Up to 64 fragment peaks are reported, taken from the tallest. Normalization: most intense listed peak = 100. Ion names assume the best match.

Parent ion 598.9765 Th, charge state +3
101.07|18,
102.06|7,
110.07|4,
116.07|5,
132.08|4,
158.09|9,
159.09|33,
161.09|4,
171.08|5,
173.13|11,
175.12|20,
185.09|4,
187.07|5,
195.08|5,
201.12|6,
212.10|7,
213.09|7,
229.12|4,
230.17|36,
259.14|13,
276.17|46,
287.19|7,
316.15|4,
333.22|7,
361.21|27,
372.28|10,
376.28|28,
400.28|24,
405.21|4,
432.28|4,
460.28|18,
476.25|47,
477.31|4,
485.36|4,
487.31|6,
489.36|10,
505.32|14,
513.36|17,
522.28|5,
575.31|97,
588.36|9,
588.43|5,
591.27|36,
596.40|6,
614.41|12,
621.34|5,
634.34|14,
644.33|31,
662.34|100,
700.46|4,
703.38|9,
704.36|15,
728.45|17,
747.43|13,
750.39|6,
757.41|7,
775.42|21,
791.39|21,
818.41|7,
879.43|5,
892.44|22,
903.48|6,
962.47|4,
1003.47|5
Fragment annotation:
- 175.12: y1
- 276.17: y2
- 405.21: y3
- 476.25: y4
- 591.27: y5
- 704.36: y6
- 791.39: y7
- 892.44: y8
- 361.21: b1
- 460.28: b2
- 575.31: b3
- 662.34: b4
- 775.42: b5
- 903.48: b6
- 158.09: y1-NH3
- 259.14: y2-NH3
- 1003.47: y9-NH3
- 644.33: b4-H2O
- 757.41: b5-H2O
- 333.22: a1
- 432.28: a2
- 634.34: a4
- 747.43: a5
- 173.13: int. SL-CO
- 187.07: int. DA
- 201.12: int. SL
- 229.12: int. LD
- 316.15: int. DSL
- 101.07: Imm-Q
- 102.06: Imm-E
- 230.17: whole tag
Sequences that fit:
1. [TMT6plex]-MVDSLQTSLDAETR, probability 99%
Chemical formula: C71[13C]4H128N19[15N]O28S | Mass error: +2.5 ppm | Explained intensity: 70% | Bond coverage: 13 of 13 | Observed mass: 1793.908 Da | Residues whose order the peaks leave open: none

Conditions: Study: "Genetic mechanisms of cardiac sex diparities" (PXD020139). Organism(s): Mus musculus. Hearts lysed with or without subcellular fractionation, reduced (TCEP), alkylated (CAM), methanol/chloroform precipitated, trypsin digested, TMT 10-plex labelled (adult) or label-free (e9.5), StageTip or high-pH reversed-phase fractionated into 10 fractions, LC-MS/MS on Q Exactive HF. Sample conditions: material: heart; mixed conditions: sexes and strains or genotypes in one TMT set; fraction: 3. The protein sample was treated with trypsin for digestion. Instrument: Q Exactive HF; fragmentation: HCD.